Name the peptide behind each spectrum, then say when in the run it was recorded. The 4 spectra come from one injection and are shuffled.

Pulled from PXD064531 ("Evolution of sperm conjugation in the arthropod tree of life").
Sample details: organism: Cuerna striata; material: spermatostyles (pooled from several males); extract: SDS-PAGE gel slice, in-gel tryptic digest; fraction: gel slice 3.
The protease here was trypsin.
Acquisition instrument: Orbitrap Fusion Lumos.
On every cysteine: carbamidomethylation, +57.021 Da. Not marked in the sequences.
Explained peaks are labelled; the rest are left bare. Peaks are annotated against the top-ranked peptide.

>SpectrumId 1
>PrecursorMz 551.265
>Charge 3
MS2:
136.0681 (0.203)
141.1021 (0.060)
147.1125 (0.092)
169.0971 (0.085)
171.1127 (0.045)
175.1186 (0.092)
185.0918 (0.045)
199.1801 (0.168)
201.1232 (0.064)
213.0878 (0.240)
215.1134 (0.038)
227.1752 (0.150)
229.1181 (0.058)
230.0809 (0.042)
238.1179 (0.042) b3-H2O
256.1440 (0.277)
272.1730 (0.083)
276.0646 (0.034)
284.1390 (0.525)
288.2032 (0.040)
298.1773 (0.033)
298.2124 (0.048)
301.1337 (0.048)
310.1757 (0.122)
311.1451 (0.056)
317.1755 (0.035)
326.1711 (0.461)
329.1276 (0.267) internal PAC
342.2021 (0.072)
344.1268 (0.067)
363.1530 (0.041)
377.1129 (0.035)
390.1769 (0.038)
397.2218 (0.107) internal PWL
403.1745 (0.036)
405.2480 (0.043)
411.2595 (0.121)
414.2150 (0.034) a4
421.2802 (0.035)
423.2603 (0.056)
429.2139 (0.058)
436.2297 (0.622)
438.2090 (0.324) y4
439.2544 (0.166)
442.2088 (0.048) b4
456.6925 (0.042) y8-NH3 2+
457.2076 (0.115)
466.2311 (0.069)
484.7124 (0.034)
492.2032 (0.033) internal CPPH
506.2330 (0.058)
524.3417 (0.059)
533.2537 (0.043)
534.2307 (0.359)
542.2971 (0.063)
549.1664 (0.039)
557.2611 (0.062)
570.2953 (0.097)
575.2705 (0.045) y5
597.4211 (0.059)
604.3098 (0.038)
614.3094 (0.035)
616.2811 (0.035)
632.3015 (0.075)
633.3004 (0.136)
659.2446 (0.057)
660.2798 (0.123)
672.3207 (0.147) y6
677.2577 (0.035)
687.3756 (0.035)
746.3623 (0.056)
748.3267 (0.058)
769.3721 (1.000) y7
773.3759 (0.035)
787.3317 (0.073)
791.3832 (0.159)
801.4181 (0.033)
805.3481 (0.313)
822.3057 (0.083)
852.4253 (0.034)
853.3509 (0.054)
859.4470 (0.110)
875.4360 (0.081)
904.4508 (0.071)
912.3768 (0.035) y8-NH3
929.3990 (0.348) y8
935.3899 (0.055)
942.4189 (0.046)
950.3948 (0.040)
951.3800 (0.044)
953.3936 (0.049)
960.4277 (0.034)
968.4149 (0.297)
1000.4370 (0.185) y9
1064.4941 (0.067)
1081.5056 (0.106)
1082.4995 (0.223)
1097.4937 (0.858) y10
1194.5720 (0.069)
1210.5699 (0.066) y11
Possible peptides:
- GTPWLPACPPHPQGH	confident
tR = 63.6 min

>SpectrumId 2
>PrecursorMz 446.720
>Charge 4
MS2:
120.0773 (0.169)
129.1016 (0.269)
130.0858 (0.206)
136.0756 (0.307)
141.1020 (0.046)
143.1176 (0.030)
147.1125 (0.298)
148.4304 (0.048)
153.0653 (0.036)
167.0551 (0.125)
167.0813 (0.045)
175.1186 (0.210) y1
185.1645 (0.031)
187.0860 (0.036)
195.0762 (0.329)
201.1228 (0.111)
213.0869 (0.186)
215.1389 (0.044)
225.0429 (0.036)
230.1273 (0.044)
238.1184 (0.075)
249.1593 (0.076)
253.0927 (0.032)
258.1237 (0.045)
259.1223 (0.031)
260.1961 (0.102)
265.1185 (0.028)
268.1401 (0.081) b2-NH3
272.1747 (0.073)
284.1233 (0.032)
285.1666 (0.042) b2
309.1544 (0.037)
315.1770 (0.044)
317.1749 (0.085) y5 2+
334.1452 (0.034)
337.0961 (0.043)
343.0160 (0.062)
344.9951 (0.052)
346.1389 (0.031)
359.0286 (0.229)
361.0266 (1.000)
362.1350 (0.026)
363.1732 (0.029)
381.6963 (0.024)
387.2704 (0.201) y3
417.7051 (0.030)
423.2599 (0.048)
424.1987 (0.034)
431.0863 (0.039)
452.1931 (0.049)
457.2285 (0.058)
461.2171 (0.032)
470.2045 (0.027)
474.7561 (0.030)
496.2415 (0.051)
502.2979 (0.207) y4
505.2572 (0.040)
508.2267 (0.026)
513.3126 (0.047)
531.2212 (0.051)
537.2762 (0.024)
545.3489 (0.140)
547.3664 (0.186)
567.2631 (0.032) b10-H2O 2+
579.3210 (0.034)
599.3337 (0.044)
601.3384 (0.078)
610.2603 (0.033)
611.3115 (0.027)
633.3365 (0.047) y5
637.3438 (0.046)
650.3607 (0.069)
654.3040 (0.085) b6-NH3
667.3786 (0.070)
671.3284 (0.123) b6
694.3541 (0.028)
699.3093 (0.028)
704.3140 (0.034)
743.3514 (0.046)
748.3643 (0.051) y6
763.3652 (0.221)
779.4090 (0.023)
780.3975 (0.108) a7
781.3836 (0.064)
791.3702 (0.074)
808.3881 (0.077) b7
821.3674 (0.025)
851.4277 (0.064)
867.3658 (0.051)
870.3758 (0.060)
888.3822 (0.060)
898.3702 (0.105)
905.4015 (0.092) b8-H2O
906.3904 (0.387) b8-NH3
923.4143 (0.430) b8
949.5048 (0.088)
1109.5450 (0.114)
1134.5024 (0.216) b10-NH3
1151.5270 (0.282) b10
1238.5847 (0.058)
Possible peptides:
- QRPMTGHDIDMDLVR	confident
tR = 59.1 min

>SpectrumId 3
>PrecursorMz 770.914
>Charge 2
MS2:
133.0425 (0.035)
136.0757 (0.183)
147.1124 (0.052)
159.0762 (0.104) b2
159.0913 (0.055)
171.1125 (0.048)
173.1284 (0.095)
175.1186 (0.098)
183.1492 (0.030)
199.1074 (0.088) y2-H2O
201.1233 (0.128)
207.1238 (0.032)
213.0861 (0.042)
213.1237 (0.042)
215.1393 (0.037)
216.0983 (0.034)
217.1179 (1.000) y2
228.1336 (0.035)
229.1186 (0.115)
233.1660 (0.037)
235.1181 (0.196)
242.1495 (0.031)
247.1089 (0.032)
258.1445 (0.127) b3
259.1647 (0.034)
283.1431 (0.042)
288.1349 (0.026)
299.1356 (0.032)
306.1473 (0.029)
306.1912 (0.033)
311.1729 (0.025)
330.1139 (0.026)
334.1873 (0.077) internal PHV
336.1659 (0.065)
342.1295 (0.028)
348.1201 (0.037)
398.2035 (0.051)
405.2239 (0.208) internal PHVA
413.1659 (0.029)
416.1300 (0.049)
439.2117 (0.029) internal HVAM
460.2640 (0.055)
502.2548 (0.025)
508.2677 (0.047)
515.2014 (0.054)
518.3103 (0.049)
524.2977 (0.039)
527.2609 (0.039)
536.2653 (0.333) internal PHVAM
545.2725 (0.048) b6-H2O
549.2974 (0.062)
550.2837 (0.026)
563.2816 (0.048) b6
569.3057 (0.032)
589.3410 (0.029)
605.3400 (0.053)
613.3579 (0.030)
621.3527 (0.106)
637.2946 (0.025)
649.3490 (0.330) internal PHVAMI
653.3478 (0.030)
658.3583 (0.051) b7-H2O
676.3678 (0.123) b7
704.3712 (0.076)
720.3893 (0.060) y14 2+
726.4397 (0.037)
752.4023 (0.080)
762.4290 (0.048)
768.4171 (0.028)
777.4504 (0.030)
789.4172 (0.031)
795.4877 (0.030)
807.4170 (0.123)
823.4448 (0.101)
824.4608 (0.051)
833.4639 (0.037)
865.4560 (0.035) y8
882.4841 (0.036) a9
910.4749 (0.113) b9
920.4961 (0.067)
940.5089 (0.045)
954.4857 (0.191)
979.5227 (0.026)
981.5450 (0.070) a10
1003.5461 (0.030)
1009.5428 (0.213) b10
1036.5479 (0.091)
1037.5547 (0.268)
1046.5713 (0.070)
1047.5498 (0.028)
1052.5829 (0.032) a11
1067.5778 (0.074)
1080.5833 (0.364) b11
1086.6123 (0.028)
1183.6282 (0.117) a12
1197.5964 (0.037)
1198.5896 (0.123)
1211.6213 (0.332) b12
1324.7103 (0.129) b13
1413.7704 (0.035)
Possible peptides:
- TGVFSALPHVAMIPT	confident
tR = 101.1 min

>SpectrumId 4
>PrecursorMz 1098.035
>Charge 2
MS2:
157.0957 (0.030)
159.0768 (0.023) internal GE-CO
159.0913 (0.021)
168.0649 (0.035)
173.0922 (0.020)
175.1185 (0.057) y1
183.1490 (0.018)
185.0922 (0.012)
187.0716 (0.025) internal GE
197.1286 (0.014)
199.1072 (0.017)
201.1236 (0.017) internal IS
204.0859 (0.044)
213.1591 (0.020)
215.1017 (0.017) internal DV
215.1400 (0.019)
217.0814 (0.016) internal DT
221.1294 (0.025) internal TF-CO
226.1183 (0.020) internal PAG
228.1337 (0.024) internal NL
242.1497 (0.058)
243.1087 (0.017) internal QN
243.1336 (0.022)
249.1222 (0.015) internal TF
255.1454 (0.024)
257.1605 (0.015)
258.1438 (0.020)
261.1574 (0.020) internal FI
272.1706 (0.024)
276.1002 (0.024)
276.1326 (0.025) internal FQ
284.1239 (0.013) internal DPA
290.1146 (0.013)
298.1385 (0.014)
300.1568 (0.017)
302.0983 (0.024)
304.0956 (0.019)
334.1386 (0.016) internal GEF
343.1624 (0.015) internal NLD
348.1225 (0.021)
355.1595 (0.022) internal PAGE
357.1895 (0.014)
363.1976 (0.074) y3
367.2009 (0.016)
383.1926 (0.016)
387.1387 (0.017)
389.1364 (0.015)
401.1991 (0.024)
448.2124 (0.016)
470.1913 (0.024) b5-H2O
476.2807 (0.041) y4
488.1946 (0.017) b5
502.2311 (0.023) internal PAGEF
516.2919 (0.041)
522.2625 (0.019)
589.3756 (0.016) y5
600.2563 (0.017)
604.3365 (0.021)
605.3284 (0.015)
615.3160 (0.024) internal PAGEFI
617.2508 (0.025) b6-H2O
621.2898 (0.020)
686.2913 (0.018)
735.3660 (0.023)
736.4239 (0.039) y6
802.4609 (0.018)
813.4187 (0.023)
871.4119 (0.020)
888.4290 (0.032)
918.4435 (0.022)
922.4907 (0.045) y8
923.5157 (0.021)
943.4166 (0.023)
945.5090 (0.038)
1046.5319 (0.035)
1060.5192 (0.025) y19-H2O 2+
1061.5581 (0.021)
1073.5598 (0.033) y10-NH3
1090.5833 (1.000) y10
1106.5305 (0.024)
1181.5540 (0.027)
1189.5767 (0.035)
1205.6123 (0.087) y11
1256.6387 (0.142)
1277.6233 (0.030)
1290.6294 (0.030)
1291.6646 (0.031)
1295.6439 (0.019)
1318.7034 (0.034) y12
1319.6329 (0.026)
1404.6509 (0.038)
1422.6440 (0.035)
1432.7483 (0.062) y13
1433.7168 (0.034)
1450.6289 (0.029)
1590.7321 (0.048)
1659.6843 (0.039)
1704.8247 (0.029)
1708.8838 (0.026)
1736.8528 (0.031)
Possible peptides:
- GDVDTFQNLDPAGEFIISTR	confident
tR = 103.2 min